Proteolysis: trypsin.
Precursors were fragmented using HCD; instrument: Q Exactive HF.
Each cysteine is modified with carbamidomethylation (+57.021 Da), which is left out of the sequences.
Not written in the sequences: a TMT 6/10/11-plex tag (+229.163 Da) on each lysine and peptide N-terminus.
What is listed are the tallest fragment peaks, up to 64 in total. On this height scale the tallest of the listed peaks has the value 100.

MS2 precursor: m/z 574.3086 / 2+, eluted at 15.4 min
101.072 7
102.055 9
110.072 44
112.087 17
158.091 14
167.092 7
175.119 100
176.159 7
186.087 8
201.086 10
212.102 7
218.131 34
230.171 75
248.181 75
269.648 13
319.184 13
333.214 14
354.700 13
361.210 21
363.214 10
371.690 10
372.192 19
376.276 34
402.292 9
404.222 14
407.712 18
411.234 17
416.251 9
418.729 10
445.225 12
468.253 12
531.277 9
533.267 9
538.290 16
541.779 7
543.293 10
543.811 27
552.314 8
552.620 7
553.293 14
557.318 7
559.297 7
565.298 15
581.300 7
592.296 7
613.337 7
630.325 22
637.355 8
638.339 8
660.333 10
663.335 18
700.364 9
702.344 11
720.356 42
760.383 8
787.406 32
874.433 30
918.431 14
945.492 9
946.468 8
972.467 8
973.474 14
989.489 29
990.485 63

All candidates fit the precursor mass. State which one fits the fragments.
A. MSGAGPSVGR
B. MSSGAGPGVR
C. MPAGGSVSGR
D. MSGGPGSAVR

B; MSSGAGPGVR. Matching b and y ions: 4 for A, 9 for B, 3 for C and 5 for D.

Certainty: firm
Assignments: 175.119 [y1] | 230.171 [cleaved tag] | 720.356 [b6] | 787.406 [y9] | 874.433 [b8] | 361.210 [b1] | 663.335 [b5] | 112.087 [R-NH3 immonium] | 411.234 [y4-NH3] | 565.298 [precursor-H2O^2+] | 158.091 [y1-NH3] | 333.214 [a1] | 468.253 [y5-NH3] | 702.344 [b6-H2O] | 700.364 [y8] | 186.087 [internal GAG] | 592.296 [b4] | 613.337 [y7] | 212.102 [internal GPG]